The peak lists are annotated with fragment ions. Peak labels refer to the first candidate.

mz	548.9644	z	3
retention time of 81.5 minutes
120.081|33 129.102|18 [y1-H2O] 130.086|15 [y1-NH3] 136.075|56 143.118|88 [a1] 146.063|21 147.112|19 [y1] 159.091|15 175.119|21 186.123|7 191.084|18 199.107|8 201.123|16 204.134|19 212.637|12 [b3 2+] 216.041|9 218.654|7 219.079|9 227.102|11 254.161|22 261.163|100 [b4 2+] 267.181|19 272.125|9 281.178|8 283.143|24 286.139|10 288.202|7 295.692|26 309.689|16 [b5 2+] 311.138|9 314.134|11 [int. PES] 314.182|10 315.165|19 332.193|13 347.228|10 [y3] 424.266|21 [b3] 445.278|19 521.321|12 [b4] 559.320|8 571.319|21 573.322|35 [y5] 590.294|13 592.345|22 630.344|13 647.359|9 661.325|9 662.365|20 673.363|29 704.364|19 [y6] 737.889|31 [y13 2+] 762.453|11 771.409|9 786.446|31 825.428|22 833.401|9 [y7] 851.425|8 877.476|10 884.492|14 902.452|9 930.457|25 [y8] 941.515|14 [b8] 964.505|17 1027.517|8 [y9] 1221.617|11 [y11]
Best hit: [Carbamidomethyl]-LPRPPPPEMPESLK
Estimated confidence: very likely, 90%
Competing matches: none
Theoretical neutral mass: 1643.8705 Da
Precursor error: +0.5 ppm
Matched intensity: 40%
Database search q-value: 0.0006
Protein's organism: Mus musculus
Order taken from the database: P2-R3, P10-E11, S12-L13

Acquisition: Taxonomy: Mus musculus. Recorded for this sample: genotype: wild type. Proteins were cut into peptides with trypsin. Mass spectrometer Q Exactive Plus, fragmentation HCD.